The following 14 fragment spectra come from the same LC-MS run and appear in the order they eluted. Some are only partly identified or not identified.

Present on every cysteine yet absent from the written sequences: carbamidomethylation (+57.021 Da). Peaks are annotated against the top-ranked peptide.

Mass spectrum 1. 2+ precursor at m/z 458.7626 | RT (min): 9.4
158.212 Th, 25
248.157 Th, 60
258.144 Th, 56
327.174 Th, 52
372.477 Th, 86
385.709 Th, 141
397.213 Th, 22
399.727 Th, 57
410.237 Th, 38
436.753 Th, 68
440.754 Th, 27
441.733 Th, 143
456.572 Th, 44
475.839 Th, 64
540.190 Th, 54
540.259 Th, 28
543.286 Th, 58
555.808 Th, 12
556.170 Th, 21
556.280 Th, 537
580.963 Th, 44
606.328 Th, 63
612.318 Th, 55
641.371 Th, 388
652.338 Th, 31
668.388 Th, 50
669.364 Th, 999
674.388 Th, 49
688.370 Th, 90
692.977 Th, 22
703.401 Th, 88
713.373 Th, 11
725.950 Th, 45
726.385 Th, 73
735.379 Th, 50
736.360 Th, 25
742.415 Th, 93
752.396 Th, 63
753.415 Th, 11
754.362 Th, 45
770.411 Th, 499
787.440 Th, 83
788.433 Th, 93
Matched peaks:
248.157: y2 +TK
703.401: y6
556.280: b5
669.364: b6 +I
770.411: b7 +T
385.709: b7 2+
652.338: b6-NH3
752.396: b7-H2O
641.371: a6
742.415: a7
Possible identities: {"GREVNITK": "95%"}
Mass error: -3.4 ppm; Protein: Minor tail protein (23, Q9B098)

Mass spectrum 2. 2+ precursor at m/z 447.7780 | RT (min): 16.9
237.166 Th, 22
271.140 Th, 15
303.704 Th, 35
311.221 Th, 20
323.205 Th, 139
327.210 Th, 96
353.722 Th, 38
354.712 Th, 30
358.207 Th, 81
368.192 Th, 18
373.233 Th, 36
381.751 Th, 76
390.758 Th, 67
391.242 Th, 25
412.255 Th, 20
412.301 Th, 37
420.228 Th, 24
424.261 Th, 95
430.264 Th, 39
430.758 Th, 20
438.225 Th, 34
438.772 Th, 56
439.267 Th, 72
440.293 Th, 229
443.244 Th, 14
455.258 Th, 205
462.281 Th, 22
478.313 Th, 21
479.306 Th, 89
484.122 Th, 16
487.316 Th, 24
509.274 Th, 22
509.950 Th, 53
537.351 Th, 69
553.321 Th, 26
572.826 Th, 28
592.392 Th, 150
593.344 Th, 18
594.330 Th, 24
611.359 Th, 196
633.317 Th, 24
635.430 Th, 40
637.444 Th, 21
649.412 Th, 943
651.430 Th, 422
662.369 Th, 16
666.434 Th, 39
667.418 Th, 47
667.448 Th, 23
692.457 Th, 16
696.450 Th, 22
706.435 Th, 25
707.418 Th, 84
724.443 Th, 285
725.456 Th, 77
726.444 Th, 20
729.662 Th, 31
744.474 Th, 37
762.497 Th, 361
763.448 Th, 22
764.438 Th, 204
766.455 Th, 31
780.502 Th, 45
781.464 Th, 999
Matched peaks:
358.207: y3 +PKN
455.258: y4 +P
611.359: y5 +R
724.443: y6 +I
781.464: y7 +G
440.293: b4
537.351: b5 +P
762.497: b7 +PK
381.751: b7 2+
594.330: y5-NH3
707.418: y6-NH3
764.438: y7-NH3
412.301: a4
438.772: parent-H2O 2+
439.267: parent-NH3 2+
323.205: int. PPK
327.210: int. GIR
479.306: int. RPPK
Possible identities: {"LGIRPPKN": "99%"}
Mass error: -3.6 ppm; Protein: Tail terminator (18, Q9B0A3)

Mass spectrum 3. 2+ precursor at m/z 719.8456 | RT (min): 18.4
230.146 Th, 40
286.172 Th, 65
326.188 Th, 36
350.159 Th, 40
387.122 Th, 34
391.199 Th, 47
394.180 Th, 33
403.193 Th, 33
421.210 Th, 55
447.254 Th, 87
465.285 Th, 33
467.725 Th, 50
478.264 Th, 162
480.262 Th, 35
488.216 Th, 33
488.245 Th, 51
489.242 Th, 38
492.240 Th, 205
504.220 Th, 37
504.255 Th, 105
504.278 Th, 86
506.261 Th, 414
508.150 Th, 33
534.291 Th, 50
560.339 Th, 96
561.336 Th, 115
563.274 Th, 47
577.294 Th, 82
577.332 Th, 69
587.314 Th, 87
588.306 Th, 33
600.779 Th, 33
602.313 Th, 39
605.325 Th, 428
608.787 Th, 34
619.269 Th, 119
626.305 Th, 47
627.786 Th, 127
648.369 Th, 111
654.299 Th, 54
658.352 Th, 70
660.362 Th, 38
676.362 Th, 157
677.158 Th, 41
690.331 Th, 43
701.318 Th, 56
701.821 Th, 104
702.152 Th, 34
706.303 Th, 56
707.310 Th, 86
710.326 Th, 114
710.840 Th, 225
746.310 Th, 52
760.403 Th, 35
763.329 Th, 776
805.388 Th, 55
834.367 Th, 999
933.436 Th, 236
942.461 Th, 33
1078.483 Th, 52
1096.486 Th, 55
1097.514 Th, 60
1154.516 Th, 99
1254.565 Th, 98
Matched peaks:
504.255: y5
619.269: y6 +D
706.303: y7 +S
763.329: y8 +G
834.367: y9 +A
933.436: y10 +V
1096.486: y11 +Y
1254.565: y13 +TG
627.786: y13 2+
286.172: b3 +LAT
506.261: b5 +GY
605.325: b6 +V
676.362: b7 +A
746.310: y8-NH3
1078.483: y11-H2O
654.299: y14-H2O 2+
488.245: b5-H2O
587.314: b6-H2O
658.352: b7-H2O
478.264: a5
577.332: a6
648.369: a7
710.840: parent-H2O 2+
391.199: int. GYVA
Possible identities: {"LATGYVAGSDNSGAR": "99%"}
Mass error: -5.7 ppm; Protein: Minor tail protein gp31 C-terminal domain-containing protein (4, Q9B0B7)

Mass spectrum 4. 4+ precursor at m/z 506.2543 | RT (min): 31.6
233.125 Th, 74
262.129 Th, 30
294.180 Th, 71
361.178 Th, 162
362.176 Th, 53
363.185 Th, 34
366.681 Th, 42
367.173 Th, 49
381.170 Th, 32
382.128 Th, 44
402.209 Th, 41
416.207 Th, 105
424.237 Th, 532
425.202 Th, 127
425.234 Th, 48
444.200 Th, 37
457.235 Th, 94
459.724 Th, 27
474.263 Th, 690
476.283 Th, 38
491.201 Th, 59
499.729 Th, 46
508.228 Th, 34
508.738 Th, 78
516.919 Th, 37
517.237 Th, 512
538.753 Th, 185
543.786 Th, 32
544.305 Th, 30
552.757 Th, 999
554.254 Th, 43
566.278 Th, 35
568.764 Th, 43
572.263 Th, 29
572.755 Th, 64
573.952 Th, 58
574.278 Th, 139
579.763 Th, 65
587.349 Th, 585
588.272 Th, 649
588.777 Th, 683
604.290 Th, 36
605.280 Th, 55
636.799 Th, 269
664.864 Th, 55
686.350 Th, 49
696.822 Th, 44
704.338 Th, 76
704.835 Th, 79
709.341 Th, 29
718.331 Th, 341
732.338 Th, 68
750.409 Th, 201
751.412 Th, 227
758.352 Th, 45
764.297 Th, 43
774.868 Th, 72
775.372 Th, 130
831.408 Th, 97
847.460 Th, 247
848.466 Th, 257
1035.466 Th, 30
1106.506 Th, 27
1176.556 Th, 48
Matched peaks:
361.178: y3 +GER
474.263: y4 +I
587.349: y5 +I
294.180: y5 2+
750.409: y6 +Y
847.460: y7 +P
424.237: y7 2+
491.201: b4
604.290: b5 +I
732.338: b6 +Q
366.681: b6 2+
831.408: b7 +V
416.207: b7 2+
459.724: b8 2+ +S
517.237: b9 2+ +D
552.757: b10 2+ +A
588.272: b11 2+ +A
636.799: b12 2+ +P
718.331: b13 2+ +Y
774.868: b14 2+ +I
516.919: b14 3+
457.235: y4-NH3
543.786: y10-H2O 2+
508.228: b9-H2O 2+
579.763: b11-NH3 2+
588.777: b11 2+ iso1
775.372: b14 2+ iso1
848.466: y7 iso1
Possible identities: {"HSHEIQVSDAAPYIIGER": "99%"}
Mass error: -4.2 ppm; Protein: Minor tail protein (25, Q9B096)

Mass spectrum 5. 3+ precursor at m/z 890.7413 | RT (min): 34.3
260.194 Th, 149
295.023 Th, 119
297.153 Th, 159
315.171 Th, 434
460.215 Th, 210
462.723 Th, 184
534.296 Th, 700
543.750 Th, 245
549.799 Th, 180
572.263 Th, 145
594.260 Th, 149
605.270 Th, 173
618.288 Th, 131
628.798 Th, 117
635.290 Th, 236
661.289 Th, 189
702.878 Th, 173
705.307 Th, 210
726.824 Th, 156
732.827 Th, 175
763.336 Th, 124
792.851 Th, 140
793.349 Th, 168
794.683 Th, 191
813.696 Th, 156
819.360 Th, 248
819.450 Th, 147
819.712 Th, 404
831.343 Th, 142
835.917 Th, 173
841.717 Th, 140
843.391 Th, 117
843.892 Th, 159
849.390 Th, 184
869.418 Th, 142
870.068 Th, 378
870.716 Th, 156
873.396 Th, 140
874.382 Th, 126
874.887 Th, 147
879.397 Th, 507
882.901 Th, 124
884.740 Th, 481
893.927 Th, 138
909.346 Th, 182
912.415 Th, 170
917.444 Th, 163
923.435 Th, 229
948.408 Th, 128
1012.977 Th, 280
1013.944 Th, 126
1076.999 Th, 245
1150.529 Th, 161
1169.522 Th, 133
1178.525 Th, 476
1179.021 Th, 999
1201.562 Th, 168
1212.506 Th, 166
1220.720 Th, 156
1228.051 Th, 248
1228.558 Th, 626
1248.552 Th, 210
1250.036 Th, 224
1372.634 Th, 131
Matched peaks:
534.296: y4
923.435: y7 +M[+15.9949]NQ
543.750: y8 2+ +Y
843.391: y13 2+
1178.525: y19 2+
1228.051: y20 2+ +V
315.171: b3 +NTV
792.851: b14 2+
874.382: b15 2+ +Y
1248.552: b21 2+
1169.522: y19-H2O 2+
297.153: b3-H2O
831.343: b8-NH3
726.824: b13-H2O 2+
884.740: parent-H2O 3+
793.349: b14 2+ iso1
843.892: y13 2+ iso1
874.887: b15 2+ iso1
1179.021: y19 2+ iso1
1228.558: y20 2+ iso1
Possible identities: {"NTVGM[+15.9949]ESLHWPTTNYM[+15.9949]NQPYVR": "90%"}
Mass error: +0.7 ppm; Protein: Minor tail protein (30, Q9B091)

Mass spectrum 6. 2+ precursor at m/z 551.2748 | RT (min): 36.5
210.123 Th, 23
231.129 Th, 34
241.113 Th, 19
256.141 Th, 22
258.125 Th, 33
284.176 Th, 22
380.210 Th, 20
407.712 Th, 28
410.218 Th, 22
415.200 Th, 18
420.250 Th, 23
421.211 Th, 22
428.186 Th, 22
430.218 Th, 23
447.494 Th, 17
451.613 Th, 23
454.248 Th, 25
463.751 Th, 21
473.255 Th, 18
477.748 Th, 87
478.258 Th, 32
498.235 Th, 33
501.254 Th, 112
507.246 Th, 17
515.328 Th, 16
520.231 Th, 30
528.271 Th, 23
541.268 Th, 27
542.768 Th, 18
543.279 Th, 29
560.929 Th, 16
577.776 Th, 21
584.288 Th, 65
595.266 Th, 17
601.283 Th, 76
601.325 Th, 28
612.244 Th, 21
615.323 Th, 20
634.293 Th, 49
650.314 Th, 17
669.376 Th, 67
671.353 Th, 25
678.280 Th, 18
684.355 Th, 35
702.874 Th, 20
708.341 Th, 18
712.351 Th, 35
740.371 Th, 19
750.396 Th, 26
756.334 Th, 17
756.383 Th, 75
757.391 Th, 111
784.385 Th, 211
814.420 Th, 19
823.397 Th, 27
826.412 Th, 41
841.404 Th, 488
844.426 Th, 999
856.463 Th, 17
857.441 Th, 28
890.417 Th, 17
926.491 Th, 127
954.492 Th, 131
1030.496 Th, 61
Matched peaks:
757.391: y6
844.426: y7 +S
1030.496: y8 +W
258.125: b2 +AW
501.254: b4 +SR
784.385: b6 +PW
841.404: b7 +G
421.211: b7 2+
954.492: b8 +L
477.748: b8 2+
740.371: y6-NH3
826.412: y7-H2O
507.246: y8-NH3 2+
823.397: b7-H2O
926.491: a8
542.768: parent-NH3 2+
430.218: int. WSR
Possible identities: {"AWSRPWGLE": "99%"}
Mass error: -4.8 ppm; Protein: Minor tail protein (23, Q9B098)

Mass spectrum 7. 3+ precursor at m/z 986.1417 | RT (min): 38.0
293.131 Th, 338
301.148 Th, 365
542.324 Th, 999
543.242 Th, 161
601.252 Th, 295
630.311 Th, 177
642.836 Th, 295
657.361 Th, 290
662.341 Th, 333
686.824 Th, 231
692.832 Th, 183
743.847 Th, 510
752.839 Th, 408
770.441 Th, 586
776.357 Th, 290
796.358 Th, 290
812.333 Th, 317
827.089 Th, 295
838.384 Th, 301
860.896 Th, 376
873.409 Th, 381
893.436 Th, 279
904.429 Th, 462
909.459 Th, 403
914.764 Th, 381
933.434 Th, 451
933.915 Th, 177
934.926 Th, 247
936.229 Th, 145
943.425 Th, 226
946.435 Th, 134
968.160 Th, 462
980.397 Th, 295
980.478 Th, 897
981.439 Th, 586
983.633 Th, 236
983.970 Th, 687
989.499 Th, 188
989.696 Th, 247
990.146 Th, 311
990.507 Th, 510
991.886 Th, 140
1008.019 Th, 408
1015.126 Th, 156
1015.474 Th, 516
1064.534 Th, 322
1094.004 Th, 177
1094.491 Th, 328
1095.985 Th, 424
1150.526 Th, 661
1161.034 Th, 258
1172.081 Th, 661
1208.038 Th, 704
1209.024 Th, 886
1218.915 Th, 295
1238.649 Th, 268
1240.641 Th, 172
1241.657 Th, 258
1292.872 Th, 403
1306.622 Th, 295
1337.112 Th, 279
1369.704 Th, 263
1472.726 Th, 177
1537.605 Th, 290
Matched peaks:
542.324: y5
657.361: y6 +D
770.441: y7 +L
990.507: y9 +GY
1238.649: y11 +FT
1369.704: y12 +M
943.425: b9
743.847: b14 2+
933.434: b17 2+ +TMF
983.970: b18 2+ +T
1094.004: b20 2+ +GY
1150.526: b21 2+ +L
1208.038: b22 2+ +D
812.333: b8-H2O
980.478: parent-NH3 3+
Possible identities: {"GFSADHSQIAQTKDTMFTGYLDPVQAK": "90%"}
Mass error: -1.4 ppm; Protein: Major capsid protein (14, Q9B0A7)

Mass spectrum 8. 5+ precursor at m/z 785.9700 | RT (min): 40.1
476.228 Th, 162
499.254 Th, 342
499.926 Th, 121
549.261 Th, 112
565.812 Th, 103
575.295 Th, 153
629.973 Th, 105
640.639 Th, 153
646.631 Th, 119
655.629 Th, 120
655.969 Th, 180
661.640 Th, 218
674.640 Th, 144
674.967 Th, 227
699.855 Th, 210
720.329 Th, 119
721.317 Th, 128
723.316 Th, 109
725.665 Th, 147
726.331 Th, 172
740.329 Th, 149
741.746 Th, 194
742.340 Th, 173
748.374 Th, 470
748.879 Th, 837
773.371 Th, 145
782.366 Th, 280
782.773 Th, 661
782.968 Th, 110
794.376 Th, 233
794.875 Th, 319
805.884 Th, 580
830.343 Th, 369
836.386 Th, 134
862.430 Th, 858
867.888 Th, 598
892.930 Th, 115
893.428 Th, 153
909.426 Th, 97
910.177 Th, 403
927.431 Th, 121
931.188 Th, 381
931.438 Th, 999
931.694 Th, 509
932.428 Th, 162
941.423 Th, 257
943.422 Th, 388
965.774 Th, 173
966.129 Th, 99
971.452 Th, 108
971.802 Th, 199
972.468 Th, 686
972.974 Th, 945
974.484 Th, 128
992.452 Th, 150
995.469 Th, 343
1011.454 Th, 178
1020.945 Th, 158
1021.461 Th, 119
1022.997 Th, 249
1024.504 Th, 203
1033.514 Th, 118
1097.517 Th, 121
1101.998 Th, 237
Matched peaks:
476.228: y4
699.855: y12 2+
748.374: y13 2+ +P
499.254: y13 3+
805.884: y14 2+ +D
862.430: y15 2+ +L
575.295: y15 3+
972.468: y17 2+ +GY
1022.997: y18 2+ +T
971.452: y25 3+
830.343: b8
943.422: b9 +I
794.376: b15 2+
867.888: b16 2+ +M[+15.9949]
941.423: b17 2+ +F
661.640: b18 3+ +T
1101.998: b20 2+ +GY
932.428: b17-H2O 2+
1011.454: b19-H2O 2+
782.366: parent-H2O 5+
748.879: y13 2+ iso1
794.875: b15 2+ iso1
972.974: y17 2+ iso1
Possible identities: {"GFSADHSQIAQTKDTM[+15.9949]FTGYLDPVQAKDYFAEAEK": "90%"}
Mass error: -0.4 ppm; Protein: Major capsid protein (14, Q9B0A7)

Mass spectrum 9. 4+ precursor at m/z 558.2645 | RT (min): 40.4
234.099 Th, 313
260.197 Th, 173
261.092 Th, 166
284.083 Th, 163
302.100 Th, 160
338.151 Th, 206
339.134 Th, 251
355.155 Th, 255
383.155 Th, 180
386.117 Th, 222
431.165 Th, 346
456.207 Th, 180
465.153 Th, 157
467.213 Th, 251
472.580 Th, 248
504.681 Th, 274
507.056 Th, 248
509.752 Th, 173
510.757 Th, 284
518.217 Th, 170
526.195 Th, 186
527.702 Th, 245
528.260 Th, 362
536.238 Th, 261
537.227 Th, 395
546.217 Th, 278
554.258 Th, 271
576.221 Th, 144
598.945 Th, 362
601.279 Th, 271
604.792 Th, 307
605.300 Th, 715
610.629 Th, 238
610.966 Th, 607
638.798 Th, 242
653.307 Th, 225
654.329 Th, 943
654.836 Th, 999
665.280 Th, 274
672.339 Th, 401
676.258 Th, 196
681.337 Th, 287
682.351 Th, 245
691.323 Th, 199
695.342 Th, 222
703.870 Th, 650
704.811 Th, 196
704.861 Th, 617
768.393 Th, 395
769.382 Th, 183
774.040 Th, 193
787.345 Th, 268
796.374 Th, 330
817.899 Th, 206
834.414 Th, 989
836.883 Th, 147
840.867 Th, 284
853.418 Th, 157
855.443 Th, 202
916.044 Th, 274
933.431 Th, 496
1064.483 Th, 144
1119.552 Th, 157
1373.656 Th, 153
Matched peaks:
260.197: y2 +LK
681.337: y5 +YEE
796.374: y6 +D
933.431: y7 +H
467.213: y7 2+
604.792: y9 2+ +FK
654.329: y10 2+ +V
703.870: y11 2+ +V
768.393: y12 2+ +E
610.629: y14 3+ +YM
302.100: b3 +EGD
284.083: b3-H2O
383.155: b4-H2O
546.217: b5-H2O
528.260: int. FKHD
654.836: y10 2+ iso1
Possible identities: {"EGDVYMEVVFKHDYEELK": "99%"}
Mass error: -0.5 ppm; Protein: Minor tail protein (25, Q9B096)

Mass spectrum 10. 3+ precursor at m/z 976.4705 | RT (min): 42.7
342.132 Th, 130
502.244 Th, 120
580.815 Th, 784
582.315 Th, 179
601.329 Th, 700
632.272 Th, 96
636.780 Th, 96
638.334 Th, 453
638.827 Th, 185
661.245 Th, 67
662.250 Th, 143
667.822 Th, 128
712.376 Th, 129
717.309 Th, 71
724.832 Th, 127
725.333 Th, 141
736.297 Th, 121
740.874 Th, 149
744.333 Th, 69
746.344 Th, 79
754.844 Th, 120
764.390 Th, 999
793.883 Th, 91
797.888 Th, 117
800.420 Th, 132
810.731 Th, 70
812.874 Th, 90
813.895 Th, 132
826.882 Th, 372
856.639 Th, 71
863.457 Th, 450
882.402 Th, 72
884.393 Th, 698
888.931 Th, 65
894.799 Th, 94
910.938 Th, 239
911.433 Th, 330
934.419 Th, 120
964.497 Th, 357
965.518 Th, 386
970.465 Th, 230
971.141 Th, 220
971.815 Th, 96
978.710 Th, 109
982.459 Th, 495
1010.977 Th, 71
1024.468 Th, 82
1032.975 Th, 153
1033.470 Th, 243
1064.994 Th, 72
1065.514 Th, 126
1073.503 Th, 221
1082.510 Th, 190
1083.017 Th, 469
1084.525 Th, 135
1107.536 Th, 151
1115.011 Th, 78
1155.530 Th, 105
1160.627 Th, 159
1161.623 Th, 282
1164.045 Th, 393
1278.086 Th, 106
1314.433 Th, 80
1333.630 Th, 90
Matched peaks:
601.329: y5
764.390: y6 +Y
863.457: y7 +V
964.497: y8 +T
1160.627: y10 +PV
580.815: y10 2+
638.334: y11 2+ +D
797.888: y14 2+ +DGF
910.938: y16 2+ +PE
1115.011: y20 2+
800.420: b8
1107.536: b11 +YGS
1333.630: b13 +PE
724.832: b14 2+ +D
826.882: b16 2+ +GF
884.393: b17 2+ +D
982.459: b19 2+ +PV
1032.975: b20 2+ +T
1082.510: b21 2+ +V
1164.045: b22 2+ +Y
502.244: b10-NH3 2+
744.333: b15-H2O 2+
1024.468: b20-NH3 2+
1073.503: b21-H2O 2+
1155.530: b22-NH3 2+
970.465: parent-H2O 3+
661.245: int. PEDGFD
725.333: b14 2+ iso1
911.433: y16 2+ iso1
1033.470: b20 2+ iso1
1083.017: b21 2+ iso1
Possible identities: {"SLLDRGGTYGSPEDGFDPVTVYPEVTR": "90%"}
Mass error: -3.0 ppm; Protein: Head-to-tail stopper (16, Q9B0A5)

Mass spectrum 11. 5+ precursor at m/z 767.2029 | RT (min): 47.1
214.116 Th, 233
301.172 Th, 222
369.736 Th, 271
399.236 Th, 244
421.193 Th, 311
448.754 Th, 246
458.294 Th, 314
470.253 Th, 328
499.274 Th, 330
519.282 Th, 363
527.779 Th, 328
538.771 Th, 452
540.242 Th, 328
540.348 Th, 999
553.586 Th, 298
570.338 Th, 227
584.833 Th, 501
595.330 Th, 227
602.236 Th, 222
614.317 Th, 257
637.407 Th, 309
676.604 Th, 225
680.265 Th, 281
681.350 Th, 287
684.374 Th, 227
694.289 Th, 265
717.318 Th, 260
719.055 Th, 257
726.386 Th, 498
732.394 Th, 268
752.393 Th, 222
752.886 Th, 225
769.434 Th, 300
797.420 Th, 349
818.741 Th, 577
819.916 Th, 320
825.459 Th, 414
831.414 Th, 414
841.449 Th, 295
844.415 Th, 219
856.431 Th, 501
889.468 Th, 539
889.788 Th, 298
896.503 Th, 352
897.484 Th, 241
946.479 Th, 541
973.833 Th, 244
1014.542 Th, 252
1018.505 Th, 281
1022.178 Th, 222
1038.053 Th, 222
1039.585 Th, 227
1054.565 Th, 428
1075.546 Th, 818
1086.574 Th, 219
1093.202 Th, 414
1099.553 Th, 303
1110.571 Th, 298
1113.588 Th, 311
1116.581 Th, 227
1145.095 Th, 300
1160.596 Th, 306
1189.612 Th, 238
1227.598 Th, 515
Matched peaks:
458.294: y4
889.468: y8
1018.505: y9 +E
1075.546: y10 +G
1022.178: y29 3+
540.348: b5
637.407: b6 +P
825.459: b8 +MG
896.503: b9 +A
448.754: b9 2+
499.274: b10 2+ +T
1054.565: b11 +G
527.779: b11 2+
1086.574: b21 2+
519.282: b11-NH3 2+
421.193: int. PHW
694.289: int. PHWTGD
Possible identities: {"VAQKIPMGATGIVIPHWTGDVSAQWIGEGDMKPITK": "90%"}
Mass error: -1.8 ppm; Protein: Major capsid protein (14, Q9B0A7)

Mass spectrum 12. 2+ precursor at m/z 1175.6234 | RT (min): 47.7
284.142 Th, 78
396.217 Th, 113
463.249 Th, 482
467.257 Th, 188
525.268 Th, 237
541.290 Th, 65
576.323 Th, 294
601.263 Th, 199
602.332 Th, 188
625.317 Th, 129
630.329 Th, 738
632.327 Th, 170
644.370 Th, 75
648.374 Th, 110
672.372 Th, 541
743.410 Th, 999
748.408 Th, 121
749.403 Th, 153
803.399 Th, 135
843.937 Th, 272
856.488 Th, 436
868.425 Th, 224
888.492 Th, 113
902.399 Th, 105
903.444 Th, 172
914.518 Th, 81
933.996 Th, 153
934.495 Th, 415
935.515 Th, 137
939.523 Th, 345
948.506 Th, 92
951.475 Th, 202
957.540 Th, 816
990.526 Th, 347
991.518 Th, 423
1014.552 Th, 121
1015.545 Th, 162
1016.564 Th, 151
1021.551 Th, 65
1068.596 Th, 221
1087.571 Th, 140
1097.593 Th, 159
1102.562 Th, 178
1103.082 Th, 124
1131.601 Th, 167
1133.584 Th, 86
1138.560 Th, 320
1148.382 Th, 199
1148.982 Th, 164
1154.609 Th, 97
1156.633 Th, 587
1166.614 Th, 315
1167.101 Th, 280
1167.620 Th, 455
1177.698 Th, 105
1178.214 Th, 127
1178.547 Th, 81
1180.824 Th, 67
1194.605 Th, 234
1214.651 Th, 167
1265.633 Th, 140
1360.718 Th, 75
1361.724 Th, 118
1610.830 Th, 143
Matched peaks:
463.249: y5
576.323: y6 +I
748.408: y8 +TA
990.526: y11 +GGQ
1194.605: y13 +GF
1265.633: y14 +A
467.257: b5
630.329: b6 +Y
743.410: b7 +I
856.488: b8 +L
957.540: b9 +T
1014.552: b10 +G
1156.633: b12 +AA
1360.718: b14 +GF
933.996: y20-NH3 2+
1131.601: y24-NH3 2+
939.523: b9-H2O
1166.614: parent-H2O 2+
1167.101: parent-NH3 2+
672.372: int. PQGLYI
1361.724: b14 iso1
Possible identities: {"APQGLYILTGAAGFGGQTAISTGAK": "60%", "PAQGLYILTGAAGFGGQTAISTGAK": "25%"}

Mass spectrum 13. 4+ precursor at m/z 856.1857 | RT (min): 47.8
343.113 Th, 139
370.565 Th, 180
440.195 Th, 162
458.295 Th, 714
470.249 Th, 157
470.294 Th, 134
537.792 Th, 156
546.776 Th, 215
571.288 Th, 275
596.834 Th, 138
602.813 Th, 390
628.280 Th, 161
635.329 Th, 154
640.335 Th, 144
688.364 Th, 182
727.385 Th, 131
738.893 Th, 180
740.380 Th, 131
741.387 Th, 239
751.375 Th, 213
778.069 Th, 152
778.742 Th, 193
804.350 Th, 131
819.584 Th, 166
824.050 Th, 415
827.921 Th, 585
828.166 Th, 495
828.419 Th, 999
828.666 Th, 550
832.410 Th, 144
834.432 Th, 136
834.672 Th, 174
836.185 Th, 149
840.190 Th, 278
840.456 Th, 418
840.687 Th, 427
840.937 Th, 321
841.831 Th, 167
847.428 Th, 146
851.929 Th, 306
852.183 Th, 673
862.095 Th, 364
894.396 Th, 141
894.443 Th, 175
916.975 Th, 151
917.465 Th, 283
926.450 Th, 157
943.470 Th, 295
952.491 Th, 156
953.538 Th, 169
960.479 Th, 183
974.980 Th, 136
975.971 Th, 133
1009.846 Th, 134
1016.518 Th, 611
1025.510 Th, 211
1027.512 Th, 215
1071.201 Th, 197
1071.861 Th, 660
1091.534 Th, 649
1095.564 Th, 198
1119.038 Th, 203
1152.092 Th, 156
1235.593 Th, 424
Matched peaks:
458.295: y4
1091.534: y10
602.813: y11 2+ +I
894.443: y24 3+
1027.512: y29 3+
1071.201: y30 3+ +M
470.249: b5
571.288: b6 +T
741.387: b8 +GI
840.456: b9 +V
953.538: b10 +I
916.975: b18 2+
952.491: b19 2+ +A
1016.518: b20 2+ +Q
751.375: y13-NH3 2+
943.470: b19-H2O 2+
851.929: parent-NH3 4+
852.183: parent-NH3 4+ iso1
Possible identities: {"IPMGATGIVIPHWTGDVSAQWIGEGDM[+15.9949]KPITK": "90%"}
Mass error: -2.1 ppm; Protein: Major capsid protein (14, Q9B0A7)

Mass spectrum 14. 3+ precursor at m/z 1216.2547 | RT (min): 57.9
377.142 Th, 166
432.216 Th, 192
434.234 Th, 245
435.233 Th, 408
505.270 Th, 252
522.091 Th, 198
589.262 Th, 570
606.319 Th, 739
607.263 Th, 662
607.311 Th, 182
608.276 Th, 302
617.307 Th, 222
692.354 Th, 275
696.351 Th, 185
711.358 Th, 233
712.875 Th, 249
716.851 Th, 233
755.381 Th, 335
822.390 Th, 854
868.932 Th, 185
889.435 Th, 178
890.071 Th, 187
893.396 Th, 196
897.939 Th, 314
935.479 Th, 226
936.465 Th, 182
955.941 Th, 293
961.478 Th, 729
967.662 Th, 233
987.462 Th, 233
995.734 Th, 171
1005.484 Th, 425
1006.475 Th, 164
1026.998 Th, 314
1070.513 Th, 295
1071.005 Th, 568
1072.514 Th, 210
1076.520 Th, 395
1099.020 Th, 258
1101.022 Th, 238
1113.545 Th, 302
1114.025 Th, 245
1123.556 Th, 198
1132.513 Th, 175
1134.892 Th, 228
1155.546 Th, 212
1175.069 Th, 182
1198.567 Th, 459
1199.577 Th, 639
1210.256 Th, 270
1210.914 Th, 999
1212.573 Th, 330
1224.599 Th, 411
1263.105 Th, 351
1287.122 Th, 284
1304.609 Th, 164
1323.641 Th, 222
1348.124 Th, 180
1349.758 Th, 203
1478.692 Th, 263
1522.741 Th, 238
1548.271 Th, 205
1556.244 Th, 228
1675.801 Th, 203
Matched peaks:
434.234: y4
505.270: y5 +A
606.319: y6 +T
822.390: y8 +ES
935.479: y9 +L
1123.556: y11 +TS
711.358: y14 2+ +GLQ
868.932: y17 2+ +DLS
961.478: y19 2+ +QG
1026.998: y20 2+ +M
1070.513: y21 2+ +S
1099.020: y22 2+ +G
1155.546: y23 2+ +L
1212.573: y24 2+ +N
1556.244: y31 2+
607.263: b6
1005.484: b10
1076.520: b11 +A
617.307: y12-H2O 2+
589.262: b6-H2O
987.462: b10-H2O
1210.256: parent-H2O 3+
Possible identities: {"ETFGTAPTSLAFNLGSMQGDLSGLQTSLESTATASR": "99%"}
Mass error: -1.3 ppm; Protein: Tapemeasure protein (22, Q9B099)

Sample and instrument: Sample species: Mycobacterium phage Bxb1. Highly purified mycobacteriophage Bxb1 particles were digested to identify the proteins associated with the phage particle. A single run of purified phage particles was analysed. The sample: material: purified phage particles; extract: SDS lysate, S-trap tryptic digest. Peptides were generated by digestion with trypsin. Analysis was carried out on timsTOF Pro 2.